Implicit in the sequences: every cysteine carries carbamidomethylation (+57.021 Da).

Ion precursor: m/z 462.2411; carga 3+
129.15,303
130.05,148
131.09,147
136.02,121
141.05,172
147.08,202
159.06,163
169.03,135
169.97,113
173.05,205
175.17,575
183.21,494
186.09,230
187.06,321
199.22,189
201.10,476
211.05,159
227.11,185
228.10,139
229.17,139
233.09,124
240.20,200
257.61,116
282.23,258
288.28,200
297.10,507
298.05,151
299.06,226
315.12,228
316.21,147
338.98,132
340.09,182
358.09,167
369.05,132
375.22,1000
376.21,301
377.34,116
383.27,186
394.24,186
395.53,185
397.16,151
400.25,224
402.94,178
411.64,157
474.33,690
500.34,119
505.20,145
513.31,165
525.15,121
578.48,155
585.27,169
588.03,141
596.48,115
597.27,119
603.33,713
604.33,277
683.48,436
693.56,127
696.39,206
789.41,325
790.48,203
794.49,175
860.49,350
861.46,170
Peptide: EGQPLAGEEVSIR
Certainty: 0.99
PTMs: none
Mass error: +1.5 ppm
Share of listed intensity explained: 41%
Neutral mass: 1383.701 Da
Order not fixed by the main ion series: E1-G2, P4-L5, G7-E8
Fragment matches:
129.15,303 = ?
130.05,148 = ?
131.09,147 = ?
136.02,121 = ?
141.05,172 = ?
147.08,202 = ?
159.06,163 = a2
169.03,135 = b2-H2O
169.97,113 = ?
173.05,205 = ?
175.17,575 = y1
183.21,494 = ?
186.09,230 = ?
187.06,321 = b2
199.22,189 = ?
201.10,476 = ?
211.05,159 = ?
227.11,185 = ?
228.10,139 = ?
229.17,139 = ?
233.09,124 = ?
240.20,200 = ?
257.61,116 = ?
282.23,258 = ?
288.28,200 = y2
297.10,507 = b3-H2O
298.05,151 = ?
299.06,226 = ?
315.12,228 = b3
316.21,147 = ?
338.98,132 = ?
340.09,182 = ?
358.09,167 = ?
369.05,132 = ?
375.22,1000 = y3
376.21,301 = y3 iso1
377.34,116 = ?
383.27,186 = ?
394.24,186 = ?
395.53,185 = ?
397.16,151 = ?
400.25,224 = ?
402.94,178 = ?
411.64,157 = ?
474.33,690 = y4
500.34,119 = ?
505.20,145 = ?
513.31,165 = ?
525.15,121 = ?
578.48,155 = ?
585.27,169 = ?
588.03,141 = ?
596.48,115 = ?
597.27,119 = ?
603.33,713 = y5
604.33,277 = y5 iso1
683.48,436 = ?
693.56,127 = ?
696.39,206 = ?
789.41,325 = y7
790.48,203 = y7 iso1
794.49,175 = ?
860.49,350 = y8
861.46,170 = y8 iso1

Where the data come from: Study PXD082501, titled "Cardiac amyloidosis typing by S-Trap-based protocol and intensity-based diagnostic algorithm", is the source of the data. In terms of species, the sample is from Homo sapiens. The sample: material: endomyocardial biopsy, amyloid-rich microdissected area; clinical group: cardiac amyloidosis; extract: S-Trap tryptic digest. Proteins were proteolysed with trypsin. Instrument and fragmentation method: Orbitrap Fusion, HCD. Fragment masses are of low resolution, good to about 0.5 m/z.